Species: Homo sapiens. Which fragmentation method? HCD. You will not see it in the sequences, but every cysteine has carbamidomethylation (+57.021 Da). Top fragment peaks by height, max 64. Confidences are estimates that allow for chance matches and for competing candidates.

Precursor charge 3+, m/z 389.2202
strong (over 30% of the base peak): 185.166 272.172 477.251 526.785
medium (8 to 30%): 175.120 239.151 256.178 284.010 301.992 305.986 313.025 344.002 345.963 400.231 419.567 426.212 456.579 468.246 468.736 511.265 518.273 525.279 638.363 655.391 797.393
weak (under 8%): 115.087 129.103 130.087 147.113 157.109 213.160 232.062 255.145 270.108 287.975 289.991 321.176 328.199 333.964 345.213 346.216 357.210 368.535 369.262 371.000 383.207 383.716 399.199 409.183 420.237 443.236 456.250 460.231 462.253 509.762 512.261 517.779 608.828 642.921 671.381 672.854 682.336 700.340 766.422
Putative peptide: LVRPGDQQPR
Reliability: 99%
Modified residues: none | Chemical formula: C49H84N18O15 | Theoretical neutral mass: 1164.6364 Da | Intensity explained: 64% | Observed mass: 1164.639 Da | Stretches of unproven order: G5-D6
Identified fragments:
157.11  y1-H2O
175.12  y1
185.17  a2
213.16  b2
255.15  y2-NH3
256.18  int VR
270.11  int PGD
272.17  y2
369.26  b3
383.21  y3-NH3
383.72  b7²⁺
399.20  y7²⁺
400.23  y3
426.21  int RPGD
468.25  y8-H2O²⁺
468.74  y8-NH3²⁺
477.25  y8²⁺
511.27  y4-NH3
517.78  y9-H2O²⁺
518.27  y9-NH3²⁺
526.79  y9²⁺
638.36  b6
700.34  y6
766.42  b7
797.39  y7